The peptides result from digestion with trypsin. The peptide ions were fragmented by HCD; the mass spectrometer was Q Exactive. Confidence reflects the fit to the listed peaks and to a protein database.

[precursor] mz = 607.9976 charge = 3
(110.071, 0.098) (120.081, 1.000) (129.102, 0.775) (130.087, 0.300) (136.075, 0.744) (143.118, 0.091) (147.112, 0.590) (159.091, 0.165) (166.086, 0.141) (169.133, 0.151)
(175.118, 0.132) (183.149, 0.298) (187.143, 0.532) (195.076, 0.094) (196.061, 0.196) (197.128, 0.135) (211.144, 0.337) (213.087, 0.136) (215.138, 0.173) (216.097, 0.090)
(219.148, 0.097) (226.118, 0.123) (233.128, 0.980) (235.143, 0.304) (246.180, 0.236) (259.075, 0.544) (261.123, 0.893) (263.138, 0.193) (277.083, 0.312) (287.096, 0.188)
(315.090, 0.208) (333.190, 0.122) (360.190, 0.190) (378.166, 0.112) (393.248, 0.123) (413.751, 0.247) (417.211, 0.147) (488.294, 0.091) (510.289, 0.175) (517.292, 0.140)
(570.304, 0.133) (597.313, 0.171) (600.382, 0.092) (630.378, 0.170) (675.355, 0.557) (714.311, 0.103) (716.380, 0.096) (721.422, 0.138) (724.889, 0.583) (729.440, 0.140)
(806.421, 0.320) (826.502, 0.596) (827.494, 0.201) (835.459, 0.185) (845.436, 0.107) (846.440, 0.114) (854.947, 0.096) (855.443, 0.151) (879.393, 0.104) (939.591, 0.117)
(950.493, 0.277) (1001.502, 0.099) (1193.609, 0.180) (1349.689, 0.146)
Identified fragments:
120.081 imm(F)
129.102 y1-H2O
130.087 y1-NH3
136.075 imm(Y)
147.112 y1
183.149 a2
197.128 y3(2+)
211.144 b2
216.097 SQ internal
233.128 PY-CO internal
235.143 YV-CO internal
246.180 y2
261.123 PY internal
263.138 YV internal
360.190 PYV internal
393.248 y3
417.211 PYVG internal
570.304 y15(3+)
597.313 y10(2+)
675.355 y12(2+)
716.380 y13-NH3(2+)
721.422 y6
724.889 y13(2+)
806.421 y14(2+)
835.459 y7
846.440 y15-NH3(2+)
854.947 y15(2+)
855.443 y15(2+)+i
950.493 y8
1193.609 y10
Possible identities:
1. IPYVGVDKDNLSQFVK 99%
Modifications: none | Chemical formula: C84H132N20O25 | Calculated monoisotopic mass: 1820.9672 Da | Bonds covered: 11 of 15 | Residues the ladder does not order: G5-V6, D7-K8, L11-Q13